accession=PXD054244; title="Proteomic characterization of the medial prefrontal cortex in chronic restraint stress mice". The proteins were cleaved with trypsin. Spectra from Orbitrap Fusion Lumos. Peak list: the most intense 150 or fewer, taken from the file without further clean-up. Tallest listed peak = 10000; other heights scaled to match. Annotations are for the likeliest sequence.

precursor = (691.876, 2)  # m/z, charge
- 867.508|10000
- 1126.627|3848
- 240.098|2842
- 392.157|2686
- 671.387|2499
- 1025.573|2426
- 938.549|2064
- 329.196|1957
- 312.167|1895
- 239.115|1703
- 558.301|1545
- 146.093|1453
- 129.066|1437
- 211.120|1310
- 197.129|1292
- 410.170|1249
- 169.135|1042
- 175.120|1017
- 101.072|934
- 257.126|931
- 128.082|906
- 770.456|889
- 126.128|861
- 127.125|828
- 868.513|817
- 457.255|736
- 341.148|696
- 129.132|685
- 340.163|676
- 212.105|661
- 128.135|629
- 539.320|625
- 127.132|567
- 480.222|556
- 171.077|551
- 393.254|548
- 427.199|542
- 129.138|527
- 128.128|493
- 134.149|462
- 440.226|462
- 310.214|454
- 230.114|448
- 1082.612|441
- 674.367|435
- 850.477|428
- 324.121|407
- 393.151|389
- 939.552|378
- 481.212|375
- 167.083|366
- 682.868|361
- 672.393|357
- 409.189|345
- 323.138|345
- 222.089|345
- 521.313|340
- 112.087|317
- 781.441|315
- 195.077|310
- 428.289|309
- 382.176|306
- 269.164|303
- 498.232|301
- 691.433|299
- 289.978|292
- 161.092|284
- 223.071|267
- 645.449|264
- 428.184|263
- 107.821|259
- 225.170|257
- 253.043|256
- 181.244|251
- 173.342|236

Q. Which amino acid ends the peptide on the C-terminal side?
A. Arginine, written R.

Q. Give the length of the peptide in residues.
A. 13 amino acid residues.

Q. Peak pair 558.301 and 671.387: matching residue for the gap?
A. It works out to 113.086, which fits leucine or isoleucine (L/I) (residue mass 113.084).

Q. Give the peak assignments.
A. 175.120 (y(1) +R), 329.196 (y(3) +PG), 457.255 (y(4) +Q), 558.301 (y(5) +T), 671.387 (y(6) +L), 770.456 (y(7) +V), 867.508 (y(8) +P), 938.549 (y(9) +A), 1025.573 (y(10) +S), 1126.627 (y(11) +T), 257.126 (b(2) +QQ), 312.167 (y(3)-NH3), 440.226 (y(4)-NH3), 850.477 (y(8)-NH3), 239.115 (b(2)-H2O), 240.098 (b(2)-NH3), 340.163 (b(3)-H2O), 341.148 (b(3)-NH3), 427.199 (b(4)-H2O), 428.184 (b(4)-NH3), 498.232 (b(5)-H2O), 101.072 (a(1)), 682.868 (precursor-H2O^2), 169.135 (int(PV-CO)), 197.129 (int(PV)), 212.105 (int(QT-H2O)), 230.114 (int(QT)), 310.214 (int(PVL)), 539.320 (int(PVLTQ)), 112.087 (Imm-R-NH3), 672.393 (y(6)+i), 868.513 (y(8)+i), 939.552 (y(9)+i)

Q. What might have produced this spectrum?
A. QQTSAPVLTQPGR
Reliability: firm

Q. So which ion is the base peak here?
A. The peak at m/z 867.508 is y(8): the last 8 residues (PVLTQPGR), charge 1+.

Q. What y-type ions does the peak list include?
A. y1, y3, y4, y5, y6, y7, y8, y9, y10 and y11.

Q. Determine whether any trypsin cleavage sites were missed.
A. Zero.